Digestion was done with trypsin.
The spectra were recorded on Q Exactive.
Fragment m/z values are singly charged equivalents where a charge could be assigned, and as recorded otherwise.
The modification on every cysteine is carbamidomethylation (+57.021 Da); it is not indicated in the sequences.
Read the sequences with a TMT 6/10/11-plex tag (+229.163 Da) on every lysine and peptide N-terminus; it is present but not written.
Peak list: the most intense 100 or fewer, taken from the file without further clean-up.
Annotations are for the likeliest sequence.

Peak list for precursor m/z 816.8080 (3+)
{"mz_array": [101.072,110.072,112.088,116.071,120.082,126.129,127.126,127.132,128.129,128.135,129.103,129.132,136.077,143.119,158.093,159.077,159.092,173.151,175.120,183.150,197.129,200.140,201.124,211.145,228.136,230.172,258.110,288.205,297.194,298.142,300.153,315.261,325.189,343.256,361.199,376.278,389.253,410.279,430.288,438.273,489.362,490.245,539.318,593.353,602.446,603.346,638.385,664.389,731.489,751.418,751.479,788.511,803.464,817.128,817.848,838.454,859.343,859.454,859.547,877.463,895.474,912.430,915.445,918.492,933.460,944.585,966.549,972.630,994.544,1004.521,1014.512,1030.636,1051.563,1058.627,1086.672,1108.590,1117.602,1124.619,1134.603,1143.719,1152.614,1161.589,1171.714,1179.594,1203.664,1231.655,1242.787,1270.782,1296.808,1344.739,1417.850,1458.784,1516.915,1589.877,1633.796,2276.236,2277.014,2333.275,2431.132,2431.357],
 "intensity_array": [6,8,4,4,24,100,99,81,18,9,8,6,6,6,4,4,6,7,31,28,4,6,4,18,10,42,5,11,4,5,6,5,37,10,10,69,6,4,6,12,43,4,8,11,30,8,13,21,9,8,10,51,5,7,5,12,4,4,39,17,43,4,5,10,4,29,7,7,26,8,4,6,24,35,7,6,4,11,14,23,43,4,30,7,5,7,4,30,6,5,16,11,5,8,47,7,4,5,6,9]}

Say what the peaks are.
376.278 is y1 +K, 489.362 is y2 +I, 602.446 is y3 +L, 731.489 is y4 +E, 788.511 is y5 +G, 859.547 is y6 +A, 972.630 is y7 +L, 1086.672 is y8 +N, 1296.808 is y10 +PL, 343.256 is b1 +L, 430.288 is b2 +S, 593.353 is b3 +Y, 664.389 is b4 +A, 751.418 is b5 +S, 838.454 is b6 +S, 895.474 is b7 +G, 994.544 is b8 +V, 1051.563 is b9 +G, 1152.614 is b10 +T, 1589.877 is b14, 877.463 is b7-H2O, 1134.603 is b10-H2O, 1231.655 is b11-H2O, 1344.739 is b12-H2O, 1458.784 is b13-H2O, 315.261 is a1, 966.549 is a8, 1124.619 is a10, 159.077 is int. AS, 183.150 is int. PL-CO, 200.140 is int. LN-CO, 211.145 is int. PL, 228.136 is int. LN, 258.110 is int. AGE, 325.189 is int. PLN, 438.273 is int. PLNL, 136.077 is imm. Y, 230.172 is whole tag, 126.129 is reporter, 127.126 is reporter, 127.132 is reporter, 128.129 is reporter, 128.135 is reporter, 129.132 is reporter

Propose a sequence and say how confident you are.
LSYASSGVGTPLNLAGELIK
How sure: firm, 99%
Other contenders: none in contention

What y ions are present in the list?
y1, y2, y3, y4, y5, y6, y7, y8 and y10.

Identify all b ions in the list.
b1, b2, b3, b4, b5, b6, b7, b8, b9, b10 and b14.

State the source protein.
Probable extra-cytoplasmic solute receptor (H16_A0091, Q0KFH8), residues 152 to 171.

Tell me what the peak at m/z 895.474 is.
The ion b7 gives the peak at m/z 895.474; it corresponds to the first 7 residues (LSYASSG), charge 1+.